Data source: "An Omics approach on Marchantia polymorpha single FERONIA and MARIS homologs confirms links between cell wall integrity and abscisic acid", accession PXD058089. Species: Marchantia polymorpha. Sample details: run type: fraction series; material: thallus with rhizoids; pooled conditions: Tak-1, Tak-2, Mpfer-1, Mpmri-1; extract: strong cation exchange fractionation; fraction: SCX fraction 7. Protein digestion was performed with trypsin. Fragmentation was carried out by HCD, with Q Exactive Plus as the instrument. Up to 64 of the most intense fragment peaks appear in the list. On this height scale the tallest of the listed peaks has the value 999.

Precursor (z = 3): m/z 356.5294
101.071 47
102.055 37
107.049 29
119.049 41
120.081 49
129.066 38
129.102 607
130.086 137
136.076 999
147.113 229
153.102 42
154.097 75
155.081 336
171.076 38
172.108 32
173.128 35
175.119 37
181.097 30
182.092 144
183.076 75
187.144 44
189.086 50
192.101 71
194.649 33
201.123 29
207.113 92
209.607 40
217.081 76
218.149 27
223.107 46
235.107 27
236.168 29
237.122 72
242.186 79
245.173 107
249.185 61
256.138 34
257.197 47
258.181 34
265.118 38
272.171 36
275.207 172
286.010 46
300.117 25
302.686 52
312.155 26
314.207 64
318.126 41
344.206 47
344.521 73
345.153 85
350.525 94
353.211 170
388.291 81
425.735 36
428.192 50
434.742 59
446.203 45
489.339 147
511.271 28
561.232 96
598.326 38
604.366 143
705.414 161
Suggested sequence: QAYTDTLKK - near certain
Molecular formula: C47H78N12O16
Monoisotopic mass: 1066.5659 Da
Bond coverage: 7 of 8
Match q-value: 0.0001
Stretches of unproven order: Q1-A2
Peak annotations:
147.113  y1
275.207  y2
388.291  y3
194.649  y3++
489.339  y4
245.173  y4++
604.366  y5
302.686  y5++
705.414  y6
353.211  y6++
434.742  y7++
129.102  y1-H2O
130.086  y1-NH3
257.197  y2-H2O
258.181  y2-NH3
236.168  y4-H2O++
344.206  y6-H2O++
425.735  y7-H2O++
182.092  b2-H2O
183.076  b2-NH3
345.153  b3-H2O
446.203  b4-H2O
561.232  b5-H2O
101.071  a1
172.108  a2
350.525  parent-H2O+++
189.086  internal TD-CO
207.113  internal AY-CO
217.081  internal TD
235.107  internal AY
237.122  internal YT-CO
242.186  internal LK
265.118  internal YT
136.076  imm Y